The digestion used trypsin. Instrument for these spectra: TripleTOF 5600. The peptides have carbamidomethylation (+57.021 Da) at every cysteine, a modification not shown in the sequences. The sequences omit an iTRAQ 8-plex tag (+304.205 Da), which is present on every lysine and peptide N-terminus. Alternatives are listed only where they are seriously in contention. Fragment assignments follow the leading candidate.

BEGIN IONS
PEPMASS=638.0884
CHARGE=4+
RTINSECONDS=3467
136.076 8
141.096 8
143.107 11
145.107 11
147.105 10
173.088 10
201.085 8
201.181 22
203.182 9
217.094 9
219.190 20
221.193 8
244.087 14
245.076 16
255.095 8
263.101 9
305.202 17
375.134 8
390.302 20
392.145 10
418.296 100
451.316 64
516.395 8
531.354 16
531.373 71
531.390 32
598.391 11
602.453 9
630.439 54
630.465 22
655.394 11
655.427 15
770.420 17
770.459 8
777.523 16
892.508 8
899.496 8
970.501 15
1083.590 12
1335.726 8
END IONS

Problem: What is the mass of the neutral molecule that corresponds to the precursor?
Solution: M = (m/z − 1.00728) × 4 = 2548.324 Da.

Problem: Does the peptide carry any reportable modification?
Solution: No, none to report.

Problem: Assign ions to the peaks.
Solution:
y1: 451.316
y2: 598.391
y3: 655.394
y4: 770.420
y6: 970.501
y7: 1083.590
b1: 418.296
b2: 531.373
b3: 630.439
b4: 777.523
b9: 1335.726
a1: 390.302
a3: 602.453
internal EA: 201.085
internal DE: 245.076
internal FD: 263.101
internal DQM: 375.134
internal FDE: 392.145

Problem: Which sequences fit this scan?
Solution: ILVFDEADQMLAEDGFK - 99%

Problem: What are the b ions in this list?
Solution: b1, b2, b3, b4 and b9.

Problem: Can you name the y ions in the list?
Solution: y1, y2, y3, y4, y6 and y7.

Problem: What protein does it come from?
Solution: Helicase ATP-binding domain-containing protein (Ahy_B02g060670, A0A445AJ00), residues 298 to 314; the same sequence is also encoded elsewhere (other genes: 3).

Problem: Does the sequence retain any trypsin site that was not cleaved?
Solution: It has none.